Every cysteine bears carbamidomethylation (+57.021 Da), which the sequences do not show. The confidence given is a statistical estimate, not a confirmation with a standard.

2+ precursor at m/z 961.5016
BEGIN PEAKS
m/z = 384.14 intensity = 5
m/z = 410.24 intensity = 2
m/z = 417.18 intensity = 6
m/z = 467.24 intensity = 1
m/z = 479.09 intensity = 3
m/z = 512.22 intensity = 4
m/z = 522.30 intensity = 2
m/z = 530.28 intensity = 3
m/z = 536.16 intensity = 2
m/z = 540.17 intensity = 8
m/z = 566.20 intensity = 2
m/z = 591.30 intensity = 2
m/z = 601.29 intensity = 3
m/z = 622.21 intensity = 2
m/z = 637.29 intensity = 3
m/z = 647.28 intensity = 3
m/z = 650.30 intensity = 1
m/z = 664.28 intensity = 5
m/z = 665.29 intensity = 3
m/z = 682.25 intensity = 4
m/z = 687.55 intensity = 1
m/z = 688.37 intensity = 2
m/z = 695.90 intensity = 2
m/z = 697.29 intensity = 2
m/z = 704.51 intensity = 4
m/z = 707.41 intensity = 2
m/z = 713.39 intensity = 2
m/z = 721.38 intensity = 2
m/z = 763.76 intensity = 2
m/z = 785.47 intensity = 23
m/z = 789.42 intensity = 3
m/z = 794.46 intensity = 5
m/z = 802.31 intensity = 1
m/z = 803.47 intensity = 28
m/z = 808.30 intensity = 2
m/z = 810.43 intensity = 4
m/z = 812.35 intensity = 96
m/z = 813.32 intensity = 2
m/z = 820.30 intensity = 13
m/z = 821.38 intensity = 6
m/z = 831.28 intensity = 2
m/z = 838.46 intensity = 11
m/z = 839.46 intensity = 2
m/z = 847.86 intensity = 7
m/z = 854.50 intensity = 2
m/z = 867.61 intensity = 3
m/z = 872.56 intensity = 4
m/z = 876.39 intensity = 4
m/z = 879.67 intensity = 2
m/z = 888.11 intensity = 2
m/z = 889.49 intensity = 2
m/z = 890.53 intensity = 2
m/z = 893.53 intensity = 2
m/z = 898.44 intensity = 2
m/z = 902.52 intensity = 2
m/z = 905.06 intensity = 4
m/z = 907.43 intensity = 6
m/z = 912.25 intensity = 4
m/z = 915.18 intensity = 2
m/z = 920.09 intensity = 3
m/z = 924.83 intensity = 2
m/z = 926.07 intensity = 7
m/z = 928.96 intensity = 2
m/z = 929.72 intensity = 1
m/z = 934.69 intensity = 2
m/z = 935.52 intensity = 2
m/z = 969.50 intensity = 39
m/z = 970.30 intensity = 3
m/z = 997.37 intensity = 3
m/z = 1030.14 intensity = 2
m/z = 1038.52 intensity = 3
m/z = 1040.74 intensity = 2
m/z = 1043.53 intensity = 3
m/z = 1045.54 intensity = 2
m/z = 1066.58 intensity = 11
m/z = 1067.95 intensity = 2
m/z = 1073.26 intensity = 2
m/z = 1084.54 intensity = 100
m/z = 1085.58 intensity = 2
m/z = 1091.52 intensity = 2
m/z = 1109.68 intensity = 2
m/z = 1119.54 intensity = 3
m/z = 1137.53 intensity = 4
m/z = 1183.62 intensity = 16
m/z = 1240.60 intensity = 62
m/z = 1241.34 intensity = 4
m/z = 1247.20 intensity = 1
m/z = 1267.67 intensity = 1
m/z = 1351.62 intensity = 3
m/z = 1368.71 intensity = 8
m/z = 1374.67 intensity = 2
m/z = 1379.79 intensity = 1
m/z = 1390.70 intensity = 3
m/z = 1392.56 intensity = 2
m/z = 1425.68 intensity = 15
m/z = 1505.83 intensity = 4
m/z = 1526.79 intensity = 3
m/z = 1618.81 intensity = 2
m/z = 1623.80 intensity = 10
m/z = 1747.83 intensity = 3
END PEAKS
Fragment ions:
| m/z | ion |
|---|---|
| 417.18 | y3 |
| 530.28 | y4 |
| 601.29 | y5 |
| 688.37 | y6 |
| 785.47 | y7 |
| 872.56 | y8 |
| 969.50 | y9 |
| 1084.54 | y10 |
| 1183.62 | y11 |
| 1240.60 | y12 |
| 1368.71 | y13 |
| 1425.68 | y14 |
| 713.39 | y14^2 |
| 1526.79 | y15 |
| 1623.80 | y16 |
| 812.35 | y16^2 |
| 876.39 | y18^2 |
| 905.06 | y19^2 |
| 682.25 | b8 |
| 838.46 | b10 |
| 1137.53 | b13 |
| 1505.83 | b17 |
| 1618.81 | b18 |
| 1747.83 | b19 |
| 512.22 | y4-H2O |
| 854.50 | y8-H2O |
| 1066.58 | y10-H2O |
| 1351.62 | y13-NH3 |
| 803.47 | y16-H2O^2 |
| 536.16 | b7-H2O |
| 664.28 | b8-H2O |
| 820.30 | b10-H2O |
| 1119.54 | b13-H2O |
| 810.43 | a10 |
| 839.46 | b10 iso1 |
| 1085.58 | y10 iso1 |
Call: LGGAPTGQGVS[+27.9949]PSPSAILER
Certainty: 90%
Mods: formylation on S11 | Monoisotopic mass: 1920.9905 Da | Error: -1.0 ppm | Explained intensity: 75% | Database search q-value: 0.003 | Source protein: SRC kinase signaling inhibitor 1 (Srcin1, Q9QWI6) | Residues: 420-439 | Measured neutral mass: 1920.989 Da

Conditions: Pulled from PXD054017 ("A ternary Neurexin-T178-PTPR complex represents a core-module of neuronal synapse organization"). The study's record names Mus musculus and Rattus norvegicus. The protease here was trypsin. Spectra were acquired by CID fragmentation. Expect fragment mass errors of up to 0.5 m/z.